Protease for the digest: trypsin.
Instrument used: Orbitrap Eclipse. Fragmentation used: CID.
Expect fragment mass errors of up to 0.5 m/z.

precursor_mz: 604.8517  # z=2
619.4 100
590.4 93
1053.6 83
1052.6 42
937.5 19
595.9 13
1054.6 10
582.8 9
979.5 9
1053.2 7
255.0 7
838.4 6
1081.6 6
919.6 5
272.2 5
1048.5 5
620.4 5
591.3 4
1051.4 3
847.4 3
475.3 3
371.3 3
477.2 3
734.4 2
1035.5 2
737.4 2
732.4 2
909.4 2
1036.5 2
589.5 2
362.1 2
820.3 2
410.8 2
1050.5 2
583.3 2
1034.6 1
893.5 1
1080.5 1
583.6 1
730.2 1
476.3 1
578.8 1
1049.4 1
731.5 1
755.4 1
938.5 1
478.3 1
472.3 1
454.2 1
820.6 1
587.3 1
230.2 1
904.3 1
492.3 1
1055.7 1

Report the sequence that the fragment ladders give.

The uncharged mass of the precursor at m/z 604.8517 (2+) is 1207.689 Da.

y series from the C-terminal end, starting value H2O + H+ (19.018):
y2 272.2: +253.2 = tentatively P + R, order unknown
y3 371.3: +99.1 = V
y5 619.4: +248.1 = tentatively F + T, or M(+15.99) + T, order unknown
y6 734.4: +115.0 = D
y7 847.4: +113.0 = L/I
MH+ minus the last y ion: 361.3 = G with the terminal +304.21

The b ladder begins at 1.007 (a proton) and is read from the N-terminus:
b2 475.3: +474.3 = tentatively A + V, or G + L/I, after taking off the terminal +304.21, order unknown
b3 590.4: +115.1 = D
b4 737.4: +147.0 = F
b5 838.4: +101.0 = T
b6 937.5: +99.1 = V
From the last b ion to the whole peptide (MH+ - H2O): 253.2 = tentatively P + R, order unknown

Result: (tmtpro)-GLDFTV<gap 253.2>, incomplete where a mass is shown. I and L are not distinguished.

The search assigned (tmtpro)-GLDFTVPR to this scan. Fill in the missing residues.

253.2 = PR (calculated 253.154)
The peptide's calculated mass is 1207.689 Da.

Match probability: 99%
Marked peaks: 272.2 [y2]; 371.3 [y3]; 475.3 [b2]; 590.4 [b3]; 591.3 [b3 13C]; 595.9 [p-H2O++]; 619.4 [y5]; 620.4 [y5 13C]; 734.4 [y6]; 737.4 [b4]; 838.4 [b5]; 847.4 [y7]; 919.6 [b6-H2O]; 937.5 [b6]; 938.5 [b6 13C]